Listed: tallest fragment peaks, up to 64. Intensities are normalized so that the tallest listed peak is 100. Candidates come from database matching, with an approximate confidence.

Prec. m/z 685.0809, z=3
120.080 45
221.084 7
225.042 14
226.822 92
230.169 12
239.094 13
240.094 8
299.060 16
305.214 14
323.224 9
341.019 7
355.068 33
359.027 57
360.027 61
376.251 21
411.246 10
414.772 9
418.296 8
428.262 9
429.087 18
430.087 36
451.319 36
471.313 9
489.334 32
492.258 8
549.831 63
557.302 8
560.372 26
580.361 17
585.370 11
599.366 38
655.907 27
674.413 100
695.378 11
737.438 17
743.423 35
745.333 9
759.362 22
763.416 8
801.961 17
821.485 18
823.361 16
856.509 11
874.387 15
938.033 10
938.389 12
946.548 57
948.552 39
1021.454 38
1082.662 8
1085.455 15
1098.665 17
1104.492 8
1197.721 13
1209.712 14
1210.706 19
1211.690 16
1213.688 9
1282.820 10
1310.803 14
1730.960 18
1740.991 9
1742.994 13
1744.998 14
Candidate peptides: {"[TMTpro]-GRLPQLEVIYEK[TMTpro]": "75%", "[TMTpro]-GRLPLQEVIYEK[TMTpro]": "10%"}
Neutral mass: 2052.221 Da
Fragment matches (top candidate): 451.319 y1, 580.361 y2, 743.423 y3, 856.509 y4, 1098.665 b7, 549.831 b7^2, 1197.721 b8, 599.366 b8^2, 1310.803 b9, 655.907 b9^2, 737.438 b10^2, 801.961 b11^2, 1282.820 a9, 305.214 whole tag
Further peaks fit a co-eluting peptide: [TMTpro]-ALANFM[Oxidation]FDSDEAM[Oxidation]VR (3+), giving 489.334 b2, 492.258 y4, 560.372 b3, 674.413 b4, 821.485 b5, 823.361 y7, 938.389 y8, 1085.455 y9

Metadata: Species: Bdellovibrio bacteriovorus HD100. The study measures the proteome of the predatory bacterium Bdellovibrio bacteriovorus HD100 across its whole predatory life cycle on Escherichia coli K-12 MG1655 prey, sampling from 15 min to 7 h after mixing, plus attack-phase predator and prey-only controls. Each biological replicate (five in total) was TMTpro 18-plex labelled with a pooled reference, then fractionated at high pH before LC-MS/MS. Recorded for this sample: strain: HD100 and K-12 MG1655; material: cell pellet; genotype: wild type; medium: Ca/HEPES buffer. Digestion enzyme: trypsin. Measurements were performed with Orbitrap Fusion Lumos as the instrument.